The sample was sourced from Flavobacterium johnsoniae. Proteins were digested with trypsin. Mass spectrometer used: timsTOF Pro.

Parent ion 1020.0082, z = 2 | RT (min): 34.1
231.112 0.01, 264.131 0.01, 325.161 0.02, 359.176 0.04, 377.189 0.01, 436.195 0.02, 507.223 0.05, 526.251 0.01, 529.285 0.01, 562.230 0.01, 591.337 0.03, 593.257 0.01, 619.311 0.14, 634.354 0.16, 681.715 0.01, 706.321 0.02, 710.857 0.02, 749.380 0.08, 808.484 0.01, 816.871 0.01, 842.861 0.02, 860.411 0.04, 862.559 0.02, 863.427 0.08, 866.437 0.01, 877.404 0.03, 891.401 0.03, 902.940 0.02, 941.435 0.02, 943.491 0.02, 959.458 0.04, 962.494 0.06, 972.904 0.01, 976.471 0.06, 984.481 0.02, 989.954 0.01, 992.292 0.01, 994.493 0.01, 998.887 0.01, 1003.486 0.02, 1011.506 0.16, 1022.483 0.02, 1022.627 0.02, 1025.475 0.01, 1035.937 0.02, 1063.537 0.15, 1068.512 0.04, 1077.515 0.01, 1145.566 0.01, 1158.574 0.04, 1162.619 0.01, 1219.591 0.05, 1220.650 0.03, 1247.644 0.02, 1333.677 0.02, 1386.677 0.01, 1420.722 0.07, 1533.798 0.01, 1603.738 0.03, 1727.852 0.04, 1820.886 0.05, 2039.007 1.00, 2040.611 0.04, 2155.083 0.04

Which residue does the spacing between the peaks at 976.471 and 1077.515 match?
The gap comes to 101.044. The residue that fits is threonine (T), residue mass 101.048.

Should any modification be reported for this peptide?
No, there is none to report.

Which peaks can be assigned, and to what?
634.354 [y5], 749.380 [y6], 863.427 [y7], 962.494 [y8], 1063.537 [y9], 1162.619 [y10], 1333.677 [y12], 1420.722 [y13], 710.857 [y13^2+], 1533.798 [y14], 1820.886 [y17], 984.481 [y18^2+], 377.189 [b4], 619.311 [b6], 877.404 [b9], 976.471 [b10], 1077.515 [b11], 1145.566 [y10-NH3], 359.176 [b4-H2O], 959.458 [b10-NH3], 1158.574 [b12-H2O], 1011.506 [p-NH3^2+], 2039.007 [p]

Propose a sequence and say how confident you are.
AFTGEISNGVTVNDPQYVK
Conf.: 99%
Runners-up: none